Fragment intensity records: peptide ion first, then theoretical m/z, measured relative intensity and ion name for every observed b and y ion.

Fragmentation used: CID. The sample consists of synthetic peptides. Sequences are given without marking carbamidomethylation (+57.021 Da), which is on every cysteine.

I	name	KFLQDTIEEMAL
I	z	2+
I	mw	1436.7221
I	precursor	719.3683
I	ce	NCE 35
m/z 203.14 intensité 0.01 = y(2); m/z 276.17 intensité 0.01 = b(2); m/z 334.18 intensité 0.03 = y(3); m/z 367.20 intensité 0.01 = b(6)^2; m/z 389.25 intensité 0.05 = b(3); m/z 463.22 intensité 0.02 = y(4);
m/z 488.26 intensité 0.01 = b(8)^2; m/z 517.31 intensité 0.04 = b(4); m/z 552.78 intensité 0.16 = b(9)^2; m/z 592.26 intensité 0.05 = y(5); m/z 618.30 intensité 0.30 = b(10)^2; m/z 632.34 intensité 0.05 = b(5);
m/z 653.82 intensité 1.00 = b(11)^2; m/z 705.35 intensité 0.02 = y(6); m/z 733.39 intensité 0.02 = b(6); m/z 806.40 intensité 0.01 = y(7); m/z 846.47 intensité 0.10 = b(7); m/z 921.42 intensité 0.02 = y(8);
m/z 975.51 intensité 0.08 = b(8); m/z 1049.48 intensité 0.02 = y(9); m/z 1104.56 intensité 0.17 = b(9); m/z 1162.57 intensité 0.02 = y(10); m/z 1235.60 intensité 0.15 = b(10); m/z 1306.63 intensité 0.03 = b(11);
m/z 1309.63 intensité 0.01 = y(11)

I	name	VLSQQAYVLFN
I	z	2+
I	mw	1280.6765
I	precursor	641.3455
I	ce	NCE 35
m/z 213.16 intensité 0.01 = b(2); m/z 280.13 intensité 0.47 = y(2); m/z 300.19 intensité 0.01 = b(3); m/z 393.21 intensité 0.68 = y(3); m/z 428.25 intensité 0.02 = b(4); m/z 492.28 intensité 0.74 = y(4);
m/z 556.31 intensité 0.17 = b(5); m/z 627.35 intensité 0.39 = b(6); m/z 655.34 intensité 0.42 = y(5); m/z 726.38 intensité 0.14 = y(6); m/z 790.41 intensité 0.77 = b(7); m/z 854.44 intensité 0.06 = y(7);
m/z 889.48 intensité 1.00 = b(8); m/z 982.50 intensité 0.03 = y(8); m/z 1002.56 intensité 0.86 = b(9); m/z 1069.53 intensité 0.01 = y(9); m/z 1149.63 intensité 0.46 = b(10)

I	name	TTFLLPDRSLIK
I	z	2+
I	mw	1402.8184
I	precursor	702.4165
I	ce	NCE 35
m/z 203.10 intensité 0.01 = b(2); m/z 260.20 intensité 0.03 = y(2); m/z 350.17 intensité 0.07 = b(3); m/z 366.22 intensité 0.01 = y(6)^2; m/z 373.28 intensité 0.01 = y(3); m/z 414.75 intensité 0.02 = y(7)^2;
m/z 460.31 intensité 0.01 = y(4); m/z 463.26 intensité 0.14 = b(4); m/z 471.29 intensité 0.04 = y(8)^2; m/z 516.28 intensité 0.02 = b(9)^2; m/z 527.83 intensité 0.06 = y(9)^2; m/z 572.82 intensité 0.03 = b(10)^2;
m/z 576.34 intensité 0.09 = b(5); m/z 601.37 intensité 0.27 = y(10)^2; m/z 616.41 intensité 0.21 = y(5); m/z 629.36 intensité 0.01 = b(11)^2; m/z 651.89 intensité 0.03 = y(11)^2; m/z 673.39 intensité 0.02 = b(6);
m/z 731.44 intensité 0.02 = y(6); m/z 788.42 intensité 0.02 = b(7); m/z 828.49 intensité 1.00 = y(7); m/z 941.58 intensité 0.27 = y(8); m/z 944.52 intensité 0.01 = b(8); m/z 1031.55 intensité 0.03 = b(9);
m/z 1054.66 intensité 0.10 = y(9); m/z 1144.64 intensité 0.17 = b(10); m/z 1201.73 intensité 0.04 = y(10); m/z 1257.72 intensité 0.24 = b(11)

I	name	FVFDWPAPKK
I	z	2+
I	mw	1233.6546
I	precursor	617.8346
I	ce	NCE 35
m/z 247.14 intensité 0.32 = b(2); m/z 275.21 intensité 0.02 = y(2); m/z 363.72 intensité 0.06 = y(6)^2; m/z 372.26 intensité 0.24 = y(3); m/z 394.21 intensité 0.09 = b(3); m/z 421.23 intensité 0.01 = y(7)^2;
m/z 443.30 intensité 0.06 = y(4); m/z 494.77 intensité 0.72 = y(8)^2; m/z 509.24 intensité 0.42 = b(4); m/z 540.35 intensité 0.68 = y(5); m/z 544.30 intensité 0.11 = y(9)^2; m/z 544.78 intensité 0.11 = b(9)^2;
m/z 695.32 intensité 0.20 = b(5); m/z 726.43 intensité 0.89 = y(6); m/z 792.37 intensité 0.04 = b(6); m/z 841.46 intensité 0.27 = y(7); m/z 863.41 intensité 0.11 = b(7); m/z 960.46 intensité 0.01 = b(8);
m/z 988.53 intensité 1.00 = y(8); m/z 1087.59 intensité 0.02 = y(9); m/z 1088.56 intensité 0.05 = b(9)

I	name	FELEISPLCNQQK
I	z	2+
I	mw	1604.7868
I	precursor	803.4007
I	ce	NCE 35
m/z 275.17 intensité 0.01 = y(2); m/z 277.12 intensité 0.06 = b(2); m/z 390.20 intensité 0.09 = b(3); m/z 403.23 intensité 0.01 = y(3); m/z 444.22 intensité 0.03 = y(7)^2; m/z 487.74 intensité 0.01 = y(8)^2;
m/z 517.27 intensité 0.05 = y(4); m/z 519.24 intensité 0.21 = b(4); m/z 544.28 intensité 0.03 = y(9)^2; m/z 632.33 intensité 0.30 = b(5); m/z 665.35 intensité 0.15 = y(11)^2; m/z 677.30 intensité 0.09 = y(5);
m/z 719.36 intensité 0.19 = b(6); m/z 816.41 intensité 0.01 = b(7); m/z 887.44 intensité 0.66 = y(7); m/z 929.50 intensité 0.04 = b(8); m/z 974.47 intensité 1.00 = y(8); m/z 1087.56 intensité 0.24 = y(9);
m/z 1089.53 intensité 0.05 = b(9); m/z 1203.57 intensité 0.02 = b(10); m/z 1216.60 intensité 0.11 = y(10); m/z 1329.68 intensité 0.02 = y(11); m/z 1331.63 intensité 0.03 = b(11); m/z 1458.73 intensité 0.01 = y(12);
m/z 1459.69 intensité 0.04 = b(12)

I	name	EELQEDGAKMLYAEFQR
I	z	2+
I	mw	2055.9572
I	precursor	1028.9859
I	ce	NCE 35
m/z 303.18 intensité 0.01 = y(2); m/z 372.18 intensité 0.02 = b(3); m/z 450.25 intensité 0.18 = y(3); m/z 500.24 intensité 0.02 = b(4); m/z 566.25 intensité 0.01 = b(10)^2; m/z 579.29 intensité 0.14 = y(4);
m/z 593.31 intensité 0.03 = y(9)^2; m/z 629.28 intensité 0.04 = b(5); m/z 650.33 intensité 0.29 = y(5); m/z 657.34 intensité 0.07 = y(11)^2; m/z 704.33 intensité 0.01 = b(12)^2; m/z 714.85 intensité 0.09 = y(12)^2;
m/z 739.85 intensité 0.01 = b(13)^2; m/z 744.30 intensité 0.09 = b(6); m/z 779.37 intensité 0.11 = y(13)^2; m/z 801.33 intensité 0.08 = b(7); m/z 804.37 intensité 0.01 = b(14)^2; m/z 813.39 intensité 0.55 = y(6);
m/z 843.40 intensité 0.07 = y(14)^2; m/z 872.36 intensité 0.08 = b(8); m/z 877.90 intensité 0.01 = b(15)^2; m/z 899.94 intensité 0.50 = y(15)^2; m/z 926.47 intensité 0.49 = y(7); m/z 964.46 intensité 0.18 = y(16)^2;
m/z 1000.46 intensité 0.07 = b(9); m/z 1057.51 intensité 0.73 = y(8); m/z 1131.50 intensité 0.13 = b(10); m/z 1185.61 intensité 0.39 = y(9); m/z 1244.58 intensité 0.12 = b(11); m/z 1256.65 intensité 0.12 = y(10);
m/z 1313.67 intensité 1.00 = y(11); m/z 1407.65 intensité 0.06 = b(12); m/z 1428.69 intensité 0.31 = y(12); m/z 1478.68 intensité 0.04 = b(13); m/z 1557.74 intensité 0.15 = y(13); m/z 1607.73 intensité 0.07 = b(14);
m/z 1685.80 intensité 0.02 = y(14); m/z 1754.79 intensité 0.01 = b(15); m/z 1798.88 intensité 0.01 = y(15); m/z 1882.85 intensité 0.03 = b(16)

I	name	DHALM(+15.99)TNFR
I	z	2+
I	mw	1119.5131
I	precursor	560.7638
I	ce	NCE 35
m/z 175.12 intensité 0.02 = y(1); m/z 219.11 intensité 0.01 = b(4)^2; m/z 253.09 intensité 0.63 = b(2); m/z 269.14 intensité 0.01 = y(4)^2; m/z 292.63 intensité 0.01 = b(5)^2; m/z 322.19 intensité 0.05 = y(2);
m/z 324.13 intensité 0.43 = b(3); m/z 343.15 intensité 0.01 = b(6)^2; m/z 399.20 intensité 0.01 = y(6)^2; m/z 400.17 intensité 0.01 = b(7)^2; m/z 434.72 intensité 0.01 = y(7)^2; m/z 436.23 intensité 0.06 = y(3);
m/z 437.21 intensité 0.16 = b(4); m/z 473.71 intensité 0.01 = b(8)^2; m/z 503.25 intensité 0.57 = y(8)^2; m/z 537.28 intensité 0.20 = y(4); m/z 584.25 intensité 0.08 = b(5); m/z 684.31 intensité 0.38 = y(5);
m/z 685.30 intensité 0.11 = b(6); m/z 797.40 intensité 0.60 = y(6); m/z 799.34 intensité 0.04 = b(7); m/z 868.43 intensité 1.00 = y(7); m/z 946.41 intensité 0.04 = b(8); m/z 1005.49 intensité 0.01 = y(8)

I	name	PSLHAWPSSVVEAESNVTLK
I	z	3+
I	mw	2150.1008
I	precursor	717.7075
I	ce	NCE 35
m/z 218.12 intensité 0.04 = b(4)^2; m/z 260.20 intensité 0.06 = y(2); m/z 298.18 intensité 0.02 = b(3); m/z 331.20 intensité 0.04 = y(6)^2; m/z 361.24 intensité 0.18 = y(3); m/z 395.21 intensité 0.05 = b(7)^2;
m/z 431.24 intensité 0.04 = y(8)^2; m/z 435.24 intensité 0.13 = b(4); m/z 460.31 intensité 0.11 = y(4); m/z 482.24 intensité 0.09 = b(9)^2; m/z 531.77 intensité 0.36 = b(10)^2; m/z 545.29 intensité 0.23 = y(10)^2;
m/z 574.36 intensité 0.30 = y(5); m/z 581.31 intensité 0.64 = b(11)^2; m/z 638.34 intensité 0.11 = y(12)^2; m/z 645.83 intensité 1.00 = b(12)^2; m/z 661.39 intensité 0.61 = y(6); m/z 681.35 intensité 0.86 = b(13)^2;
m/z 681.86 intensité 0.86 = y(13)^2; m/z 692.35 intensité 0.27 = b(6); m/z 745.87 intensité 0.68 = b(14)^2; m/z 789.38 intensité 0.43 = b(15)^2; m/z 789.40 intensité 0.43 = b(7); m/z 790.43 intensité 0.55 = y(7);
m/z 823.43 intensité 0.31 = y(15)^2; m/z 846.40 intensité 0.25 = b(16)^2; m/z 858.94 intensité 0.01 = y(16)^2; m/z 861.47 intensité 0.64 = y(8); m/z 876.44 intensité 0.11 = b(8); m/z 895.94 intensité 0.71 = b(17)^2;
m/z 946.46 intensité 0.49 = b(18)^2; m/z 963.47 intensité 0.17 = b(9); m/z 990.51 intensité 0.68 = y(9); m/z 1027.53 intensité 0.04 = y(19)^2; m/z 1062.54 intensité 0.20 = b(10); m/z 1089.58 intensité 0.19 = y(10);
m/z 1161.61 intensité 0.18 = b(11); m/z 1188.65 intensité 0.02 = y(11); m/z 1275.68 intensité 0.01 = y(12); m/z 1290.65 intensité 0.03 = b(12)

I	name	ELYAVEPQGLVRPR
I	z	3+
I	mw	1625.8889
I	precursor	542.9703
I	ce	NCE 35
m/z 175.12 intensité 0.01 = y(1); m/z 243.13 intensité 0.02 = b(2); m/z 264.17 intensité 0.01 = y(4)^2; m/z 272.17 intensité 0.01 = y(2); m/z 320.72 intensité 0.01 = y(5)^2; m/z 349.23 intensité 0.01 = y(6)^2;
m/z 406.20 intensité 0.01 = b(3); m/z 413.26 intensité 0.01 = y(7)^2; m/z 428.27 intensité 0.01 = y(3); m/z 461.78 intensité 0.15 = y(8)^2; m/z 477.23 intensité 0.02 = b(4); m/z 526.30 intensité 1.00 = y(9)^2;
m/z 575.84 intensité 0.39 = y(10)^2; m/z 576.30 intensité 0.26 = b(5); m/z 611.36 intensité 0.27 = y(11)^2; m/z 640.43 intensité 0.01 = y(5); m/z 678.37 intensité 0.01 = b(12)^2; m/z 692.89 intensité 0.26 = y(12)^2;
m/z 697.45 intensité 0.01 = y(6); m/z 705.35 intensité 0.01 = b(6); m/z 749.43 intensité 0.01 = y(13)^2; m/z 802.40 intensité 0.01 = b(7); m/z 825.51 intensité 0.01 = y(7); m/z 930.46 intensité 0.01 = b(8);
m/z 1100.56 intensité 0.01 = b(10)

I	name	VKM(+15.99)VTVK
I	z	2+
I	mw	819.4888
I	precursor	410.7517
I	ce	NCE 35
m/z 147.11 intensité 0.11 = y(1); m/z 228.17 intensité 0.18 = b(2); m/z 246.18 intensité 0.05 = y(2); m/z 288.16 intensité 0.02 = b(5)^2; m/z 297.17 intensité 0.01 = y(5)^2; m/z 337.70 intensité 0.01 = b(6)^2;
m/z 347.23 intensité 0.07 = y(3); m/z 361.22 intensité 0.61 = y(6)^2; m/z 375.21 intensité 0.07 = b(3); m/z 446.30 intensité 0.13 = y(4); m/z 474.27 intensité 0.03 = b(4); m/z 575.32 intensité 0.15 = b(5);
m/z 593.33 intensité 1.00 = y(5); m/z 674.39 intensité 0.15 = b(6); m/z 721.43 intensité 0.11 = y(6)